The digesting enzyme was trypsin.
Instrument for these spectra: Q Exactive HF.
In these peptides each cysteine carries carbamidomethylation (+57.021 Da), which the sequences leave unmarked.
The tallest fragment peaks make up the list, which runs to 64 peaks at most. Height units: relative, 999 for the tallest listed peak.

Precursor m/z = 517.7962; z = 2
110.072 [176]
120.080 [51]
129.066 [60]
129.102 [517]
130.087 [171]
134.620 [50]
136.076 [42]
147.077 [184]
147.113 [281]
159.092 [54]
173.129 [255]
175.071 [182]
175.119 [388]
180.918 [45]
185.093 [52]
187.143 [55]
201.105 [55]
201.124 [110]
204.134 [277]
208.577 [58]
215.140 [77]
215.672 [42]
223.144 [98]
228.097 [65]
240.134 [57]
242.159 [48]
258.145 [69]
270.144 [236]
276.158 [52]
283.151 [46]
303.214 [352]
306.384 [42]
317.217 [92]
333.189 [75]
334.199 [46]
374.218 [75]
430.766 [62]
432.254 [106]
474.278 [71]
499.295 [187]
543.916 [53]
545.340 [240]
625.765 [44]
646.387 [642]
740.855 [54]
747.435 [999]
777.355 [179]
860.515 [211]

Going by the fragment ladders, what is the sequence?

A neutral mass of 1033.578 Da follows from the precursor at m/z 517.7962 with charge 2+.

y series | from C-terminus | start H2O + H+ (19.018):
y1 175.119: +156.101 = R
y2 303.214: +128.095 = K
y3 432.254: +129.040 = E
y4 545.340: +113.086 = L/I
y5 646.387: +101.047 = T
y6 747.435: +101.048 = T
y7 860.515: +113.080 = L/I
From the final y ion to the full peptide (MH+): 174.07 = maybe S + S

Partial sequence: <174.07>LTTLEKR. I and L are not distinguished.

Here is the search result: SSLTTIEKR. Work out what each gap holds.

174.07 Da is SS, whose residues add up to 174.064.
Peptide mass: 1033.577 Da (calculated).

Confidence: 99%
Peak assignments:
* 147.077 = a2
* 173.129 = internal SL-CO
* 175.071 = b2
* 175.119 = y1
* 187.143 = internal LT-CO
* 201.124 = internal SL
* 215.140 = internal LT
* 240.134 = internal EK-H2O
* 258.145 = internal EK
* 270.144 = b3-H2O
* 303.214 = y2
* 374.218 = y6++
* 430.766 = y7++
* 432.254 = y3
* 474.278 = y8++
* 545.340 = y4
* 646.387 = y5
* 747.435 = y6
* 860.515 = y7